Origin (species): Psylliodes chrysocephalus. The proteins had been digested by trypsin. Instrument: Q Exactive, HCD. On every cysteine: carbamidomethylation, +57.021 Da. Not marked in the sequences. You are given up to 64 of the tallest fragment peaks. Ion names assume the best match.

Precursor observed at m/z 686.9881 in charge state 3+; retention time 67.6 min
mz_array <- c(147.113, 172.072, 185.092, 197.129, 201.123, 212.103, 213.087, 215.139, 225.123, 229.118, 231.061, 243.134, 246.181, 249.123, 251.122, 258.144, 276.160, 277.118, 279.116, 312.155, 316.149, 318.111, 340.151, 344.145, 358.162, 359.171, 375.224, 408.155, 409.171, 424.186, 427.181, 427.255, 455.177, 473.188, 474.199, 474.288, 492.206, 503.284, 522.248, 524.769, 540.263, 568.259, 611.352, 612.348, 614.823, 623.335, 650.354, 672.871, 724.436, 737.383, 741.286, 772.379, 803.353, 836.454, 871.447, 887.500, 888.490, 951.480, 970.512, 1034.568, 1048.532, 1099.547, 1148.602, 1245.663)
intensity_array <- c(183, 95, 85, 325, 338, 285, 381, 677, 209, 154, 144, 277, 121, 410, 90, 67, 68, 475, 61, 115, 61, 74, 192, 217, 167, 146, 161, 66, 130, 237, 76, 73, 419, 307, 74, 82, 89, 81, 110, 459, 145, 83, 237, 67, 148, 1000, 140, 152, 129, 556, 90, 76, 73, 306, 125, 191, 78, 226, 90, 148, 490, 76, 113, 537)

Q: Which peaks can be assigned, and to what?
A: {"y1 +K": 147.113, "y2 +V": 246.181, "y3 +E": 375.224, "y4 +Q": 503.284, "y5 +F": 650.354, "y6 +S": 737.383, "y7 +V": 836.454, "y8 +D": 951.480, "y9 +P": 1048.532, "y9^2": 524.769, "b2 +FE": 277.118, "b3 +F": 424.186, "b6 +MEG": 741.286, "a2": 249.123, "internal PDV": 312.155, "internal MEG": 318.111, "internal SFQE": 492.206}

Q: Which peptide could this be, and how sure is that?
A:
  FEFMEGVGNPDVSFQEVK	secure
Likely interfering peptide: ELDDIEVPNFYIHVVEK, 3+, precursor 687.02. Ions: b2 243.134, b3 358.162, b4 473.188, y5 611.352, y6 724.436, y7 887.500, y8 1034.568, y10 1245.663